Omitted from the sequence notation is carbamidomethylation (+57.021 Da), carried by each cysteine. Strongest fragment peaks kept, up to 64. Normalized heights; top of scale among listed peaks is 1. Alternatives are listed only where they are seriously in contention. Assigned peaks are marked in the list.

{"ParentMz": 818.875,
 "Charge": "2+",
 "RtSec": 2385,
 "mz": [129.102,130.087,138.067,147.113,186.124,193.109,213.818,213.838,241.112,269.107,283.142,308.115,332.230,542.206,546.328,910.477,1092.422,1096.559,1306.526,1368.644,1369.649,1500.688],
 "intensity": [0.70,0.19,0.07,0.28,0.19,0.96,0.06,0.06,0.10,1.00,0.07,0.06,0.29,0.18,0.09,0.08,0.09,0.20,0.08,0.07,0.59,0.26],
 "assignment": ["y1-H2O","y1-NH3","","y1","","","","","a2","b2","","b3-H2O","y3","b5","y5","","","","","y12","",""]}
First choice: HMGTDWTFDVDGKK - 0.90
Elemental formula: C72H105N19O23S; Intensity explained: 52%; Cleavages seen: 5 of 13; Measured neutral mass: 1635.735 Da; Order not fixed by the main ion series: H1-M2, G3-D5, W6-D9, V10-D11, G12-K13

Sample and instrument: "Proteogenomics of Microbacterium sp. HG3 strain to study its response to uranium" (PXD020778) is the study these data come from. Organism(s): Microbacterium sp. Sample conditions: strain: HG3. Proteolysis: trypsin. Mass spectrometer: Q Exactive HF.